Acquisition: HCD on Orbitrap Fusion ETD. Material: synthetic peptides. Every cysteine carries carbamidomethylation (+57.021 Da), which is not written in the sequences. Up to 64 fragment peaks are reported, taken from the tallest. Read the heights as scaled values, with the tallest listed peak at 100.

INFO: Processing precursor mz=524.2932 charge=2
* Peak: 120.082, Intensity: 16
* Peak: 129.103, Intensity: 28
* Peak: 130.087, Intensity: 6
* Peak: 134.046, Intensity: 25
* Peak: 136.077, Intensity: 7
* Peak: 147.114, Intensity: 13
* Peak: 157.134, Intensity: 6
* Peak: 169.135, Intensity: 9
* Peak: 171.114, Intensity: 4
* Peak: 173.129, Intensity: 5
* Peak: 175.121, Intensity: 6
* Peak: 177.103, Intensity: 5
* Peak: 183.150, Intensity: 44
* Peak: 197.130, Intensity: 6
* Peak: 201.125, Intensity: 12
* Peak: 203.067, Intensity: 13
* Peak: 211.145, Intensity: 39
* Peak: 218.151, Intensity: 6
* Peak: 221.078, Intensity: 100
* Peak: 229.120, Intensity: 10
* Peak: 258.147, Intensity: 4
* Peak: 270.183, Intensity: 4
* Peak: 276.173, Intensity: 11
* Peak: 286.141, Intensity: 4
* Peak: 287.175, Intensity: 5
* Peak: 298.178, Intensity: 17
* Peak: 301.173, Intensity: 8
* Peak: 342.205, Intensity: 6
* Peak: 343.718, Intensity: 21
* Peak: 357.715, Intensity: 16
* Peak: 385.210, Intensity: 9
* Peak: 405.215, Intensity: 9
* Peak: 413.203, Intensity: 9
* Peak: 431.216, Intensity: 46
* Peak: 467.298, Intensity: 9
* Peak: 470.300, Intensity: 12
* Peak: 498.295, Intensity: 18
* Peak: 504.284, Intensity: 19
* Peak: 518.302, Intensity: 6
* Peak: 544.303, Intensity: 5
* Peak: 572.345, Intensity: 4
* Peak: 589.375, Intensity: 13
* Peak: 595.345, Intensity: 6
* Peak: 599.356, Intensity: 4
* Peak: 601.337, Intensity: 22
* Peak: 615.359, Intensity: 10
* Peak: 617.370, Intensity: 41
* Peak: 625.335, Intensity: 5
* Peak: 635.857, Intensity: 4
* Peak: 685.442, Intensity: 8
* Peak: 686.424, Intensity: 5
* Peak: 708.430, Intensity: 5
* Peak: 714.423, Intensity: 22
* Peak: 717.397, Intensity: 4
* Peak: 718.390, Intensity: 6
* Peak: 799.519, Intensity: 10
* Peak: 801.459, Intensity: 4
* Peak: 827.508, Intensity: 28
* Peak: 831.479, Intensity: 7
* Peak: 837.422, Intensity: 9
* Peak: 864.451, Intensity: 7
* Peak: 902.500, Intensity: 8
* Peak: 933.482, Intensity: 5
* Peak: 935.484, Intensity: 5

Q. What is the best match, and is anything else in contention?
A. FKEVIPISD
Conf.: secure, 99%

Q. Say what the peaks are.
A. 120.08 is F immonium | 134.05 is y1 | 173.13 is internal IS-CO | 183.15 is internal IP-CO | 201.13 is internal IS | 203.07 is y2-H2O | 211.15 is internal IP | 221.08 is y2 | 229.12 is internal EV | 258.15 is internal KE | 276.17 is b2 | 298.18 is internal PIS | 342.21 is internal EVI | 357.72 is b6^2 | 405.22 is b3 | 413.20 is y4-H2O | 431.22 is y4 | 470.30 is internal KEVI | 504.28 is b4 | 544.30 is y5 | 589.38 is a5 | 599.36 is b5-H2O | 617.37 is b5 | 686.42 is a6 | 714.42 is b6 | 799.52 is a7 | 827.51 is b7

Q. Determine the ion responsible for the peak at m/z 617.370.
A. m/z 617.370: b5, the first 5 residues (FKEVI), charge 1+.

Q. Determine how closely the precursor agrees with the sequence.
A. That is an error of +6.7 ppm, since the calculated m/z is 524.2897.

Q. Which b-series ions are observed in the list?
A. b2, b3, b4, b5, b6 and b7.